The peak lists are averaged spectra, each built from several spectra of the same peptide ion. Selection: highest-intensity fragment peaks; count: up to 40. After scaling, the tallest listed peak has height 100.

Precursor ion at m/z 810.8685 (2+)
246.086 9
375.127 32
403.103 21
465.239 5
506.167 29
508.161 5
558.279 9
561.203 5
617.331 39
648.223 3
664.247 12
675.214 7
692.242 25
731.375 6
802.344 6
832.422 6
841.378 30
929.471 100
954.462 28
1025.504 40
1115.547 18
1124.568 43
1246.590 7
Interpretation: NMEMWPTNPPTFR 99%
Modifications: none; Theoretical neutral mass: 1619.7225 Da; Intensity explained: 64%; Cleavages seen: 7 of 12
Ion assignments: y(5)+ = 617.331, y(6)+ +N = 731.375, y(7)+ +T = 832.422, y(8)+ +P = 929.471, y(8)++ = 465.239, y(9)+ +W = 1115.547, y(9)++ = 558.279, y(10)+ +M = 1246.590, b(2)+ +NM = 246.086, b(3)+ +E = 375.127, b(4)+ +M = 506.167, b(5)+ +W = 692.242, b(5)-NH3+ = 675.214, a(5)+ = 664.247, prec-NH3++ = 802.344

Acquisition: Sample origin: Zea mays. Peptide fragmentation: CID.